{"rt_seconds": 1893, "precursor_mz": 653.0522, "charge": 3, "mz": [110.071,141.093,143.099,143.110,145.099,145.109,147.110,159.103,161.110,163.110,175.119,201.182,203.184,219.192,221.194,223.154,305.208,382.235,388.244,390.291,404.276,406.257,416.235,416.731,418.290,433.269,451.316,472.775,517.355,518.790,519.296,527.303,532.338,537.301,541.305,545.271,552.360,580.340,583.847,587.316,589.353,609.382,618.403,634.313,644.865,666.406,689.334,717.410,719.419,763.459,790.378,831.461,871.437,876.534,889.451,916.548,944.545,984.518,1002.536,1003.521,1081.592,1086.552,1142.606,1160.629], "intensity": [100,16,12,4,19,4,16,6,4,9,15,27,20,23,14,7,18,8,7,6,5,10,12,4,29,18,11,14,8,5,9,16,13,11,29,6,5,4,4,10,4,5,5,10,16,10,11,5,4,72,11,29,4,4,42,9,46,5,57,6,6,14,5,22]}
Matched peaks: imm. H (110.07); y5^2 (382.24); b1 (433.27); y1 (451.32); b2 (532.34); b7^2 (541.31); y2 (552.36); b3 (589.35); y3 (609.38); y4 (666.41); b4 (717.41); y5 (763.46); b5 (831.46); y6 (876.53); a6 (916.55); b6 (944.55); b7 (1081.59)
Hits:
1. [iTRAQ8plex]-QVGQNLHIPGGTK[iTRAQ8plex], probability 99%
Modifications: an iTRAQ 8-plex tag on the N-terminus and an iTRAQ 8-plex tag on K13 | Calculated mass: 1956.1366 Da | Share of listed intensity explained: 39% | Bond coverage: 12 of 12 | Protein: dihydropyrimidinase (C7M84_013298, A0A3R7M0S1) | Species: Penaeus vannamei

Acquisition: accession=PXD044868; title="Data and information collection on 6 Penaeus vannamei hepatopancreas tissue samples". The origin of the sample is Penaeus vannamei. Shrimp (Penaeus vannamei) were injected with dsRNA against interferon regulatory factor (PvIRF) or control EGFP dsRNA, then infected with white spot syndrome virus 12 h later. Hepatopancreas was collected 12 h after infection, pooled into three subgroups per group, and profiled by iTRAQ quantitative proteomics. Conditions of this sample: material: hepatopancreas; treatment: white spot syndrome virus infection; time: 12 h post infection. The proteins were cleaved with trypsin. Instrument used: Q Exactive HF.